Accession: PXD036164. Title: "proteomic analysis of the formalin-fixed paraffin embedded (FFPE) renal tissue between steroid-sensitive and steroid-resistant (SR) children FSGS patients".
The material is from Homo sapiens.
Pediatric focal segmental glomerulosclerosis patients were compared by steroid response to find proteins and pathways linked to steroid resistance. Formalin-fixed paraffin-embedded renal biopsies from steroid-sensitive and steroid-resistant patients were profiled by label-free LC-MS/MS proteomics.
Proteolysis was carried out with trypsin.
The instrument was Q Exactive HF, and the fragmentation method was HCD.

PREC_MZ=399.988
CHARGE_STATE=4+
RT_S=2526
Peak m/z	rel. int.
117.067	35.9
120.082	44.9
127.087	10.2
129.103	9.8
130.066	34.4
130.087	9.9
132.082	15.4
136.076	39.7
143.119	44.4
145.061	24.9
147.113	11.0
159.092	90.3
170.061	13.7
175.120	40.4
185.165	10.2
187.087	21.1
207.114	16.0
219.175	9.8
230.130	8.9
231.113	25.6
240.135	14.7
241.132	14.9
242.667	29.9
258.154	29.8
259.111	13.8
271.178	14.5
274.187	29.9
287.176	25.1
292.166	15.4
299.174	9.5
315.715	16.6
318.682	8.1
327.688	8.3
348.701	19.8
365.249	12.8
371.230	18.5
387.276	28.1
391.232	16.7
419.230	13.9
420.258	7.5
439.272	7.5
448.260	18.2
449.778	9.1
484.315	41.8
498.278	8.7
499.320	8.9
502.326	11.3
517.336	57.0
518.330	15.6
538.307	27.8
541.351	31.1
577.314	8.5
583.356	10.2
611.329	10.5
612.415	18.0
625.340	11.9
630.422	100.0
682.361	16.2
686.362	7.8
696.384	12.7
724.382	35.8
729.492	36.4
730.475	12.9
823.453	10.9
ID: LSSLVIQMAHKEIK
Confidence: 0.60
Fragment matches: 517.34 [y4], 371.23 [y3-H2O], 147.11 [y1], 130.09 [y1-NH3], 129.10 [y1-H2O], 499.32 [y4-H2O]